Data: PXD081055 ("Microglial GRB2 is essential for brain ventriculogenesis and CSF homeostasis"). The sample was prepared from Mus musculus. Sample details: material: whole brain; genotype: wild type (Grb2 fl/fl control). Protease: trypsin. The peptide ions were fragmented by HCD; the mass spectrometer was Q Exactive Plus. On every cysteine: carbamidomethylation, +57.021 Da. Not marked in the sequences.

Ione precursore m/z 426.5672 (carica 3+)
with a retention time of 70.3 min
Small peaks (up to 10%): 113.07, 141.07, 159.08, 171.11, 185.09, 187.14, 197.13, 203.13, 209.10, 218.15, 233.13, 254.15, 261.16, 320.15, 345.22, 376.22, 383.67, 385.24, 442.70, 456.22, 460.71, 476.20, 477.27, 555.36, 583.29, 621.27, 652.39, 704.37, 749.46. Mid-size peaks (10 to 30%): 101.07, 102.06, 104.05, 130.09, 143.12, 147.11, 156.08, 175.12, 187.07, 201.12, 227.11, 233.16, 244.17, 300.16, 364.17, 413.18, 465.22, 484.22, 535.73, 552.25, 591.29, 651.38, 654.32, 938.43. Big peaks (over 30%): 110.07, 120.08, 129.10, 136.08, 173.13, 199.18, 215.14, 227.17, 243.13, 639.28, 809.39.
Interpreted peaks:
mz,ion
156.08,y1
227.11,y2
364.17,y3
465.22,y4
552.25,y5
639.28,y6
320.15,y6^2+
809.39,y8
938.43,y9
227.17,b2
209.10,y2-18
621.27,y6-18
460.71,y9-18^2+
199.18,a2
300.16,internal LEG
413.18,internal SSTH
102.06,immonium E
110.07,immonium H
Potential peptides:
1. LLLEGISSTHAH, probability 0.99
Precursor error: +1.7 ppm
Matched intensity: 38%
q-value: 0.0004
Protein match: Endophilin-B1 (Sh3glb1, Q9JK48)
Taxon: Mus musculus
Measured neutral mass: 1276.680 Da
Residues whose order the peaks leave open: G5-I6